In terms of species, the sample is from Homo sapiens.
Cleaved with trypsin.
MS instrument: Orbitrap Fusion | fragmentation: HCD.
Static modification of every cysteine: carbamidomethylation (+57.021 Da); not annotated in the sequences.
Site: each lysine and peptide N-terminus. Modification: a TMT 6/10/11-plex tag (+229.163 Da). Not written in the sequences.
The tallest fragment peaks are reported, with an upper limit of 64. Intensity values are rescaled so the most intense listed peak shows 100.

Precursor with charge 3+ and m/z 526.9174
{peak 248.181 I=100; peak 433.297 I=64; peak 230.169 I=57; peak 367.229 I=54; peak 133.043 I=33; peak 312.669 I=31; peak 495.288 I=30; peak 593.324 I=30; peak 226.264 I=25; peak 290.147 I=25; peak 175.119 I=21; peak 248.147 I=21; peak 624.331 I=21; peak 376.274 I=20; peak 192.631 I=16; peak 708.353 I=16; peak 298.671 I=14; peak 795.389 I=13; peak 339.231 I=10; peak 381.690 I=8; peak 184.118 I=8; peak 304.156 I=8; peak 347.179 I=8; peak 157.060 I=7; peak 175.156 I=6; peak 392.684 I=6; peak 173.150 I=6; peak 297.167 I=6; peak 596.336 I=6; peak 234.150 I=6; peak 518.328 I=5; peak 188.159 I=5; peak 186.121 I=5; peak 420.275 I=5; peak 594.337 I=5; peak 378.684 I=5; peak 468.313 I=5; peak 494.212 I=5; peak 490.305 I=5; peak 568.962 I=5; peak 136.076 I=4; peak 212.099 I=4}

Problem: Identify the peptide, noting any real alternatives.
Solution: HQECSDCGK (firm)

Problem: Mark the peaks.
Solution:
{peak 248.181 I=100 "?"; peak 433.297 I=64 "y2"; peak 230.169 I=57 "intact tag"; peak 367.229 I=54 "b1"; peak 133.043 I=33 "imm C(cam)"; peak 312.669 I=31 "b3 2+"; peak 495.288 I=30 "b2"; peak 593.324 I=30 "y3"; peak 226.264 I=25 "?"; peak 290.147 I=25 "?"; peak 175.119 I=21 "?"; peak 248.147 I=21 "b2 2+"; peak 624.331 I=21 "b3"; peak 376.274 I=20 "y1"; peak 192.631 I=16 "?"; peak 708.353 I=16 "y4"; peak 298.671 I=14 "?"; peak 795.389 I=13 "y5"; peak 339.231 I=10 "a1"; peak 381.690 I=8 "?"; peak 184.118 I=8 "b1 2+"; peak 304.156 I=8 "b3-NH3 2+"; peak 347.179 I=8 "?"; peak 157.060 I=7 "?"; peak 175.156 I=6 "?"; peak 392.684 I=6 "b4 2+"; peak 173.150 I=6 "?"; peak 297.167 I=6 "y3 2+"; peak 596.336 I=6 "a3"; peak 234.150 I=6 "?"; peak 518.328 I=5 "?"; peak 188.159 I=5 "?"; peak 186.121 I=5 "?"; peak 420.275 I=5 "?"; peak 594.337 I=5 "?"; peak 378.684 I=5 "?"; peak 468.313 I=5 "?"; peak 494.212 I=5 "?"; peak 490.305 I=5 "?"; peak 568.962 I=5 "?"; peak 136.076 I=4 "?"; peak 212.099 I=4 "?"}

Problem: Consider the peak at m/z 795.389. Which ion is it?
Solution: m/z 795.389 corresponds to y5, i.e. the last 5 residues (SDCGK), charge 1+.

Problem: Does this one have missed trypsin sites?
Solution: No.

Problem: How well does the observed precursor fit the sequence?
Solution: -1.8 ppm, based on a calculated m/z of 526.9183.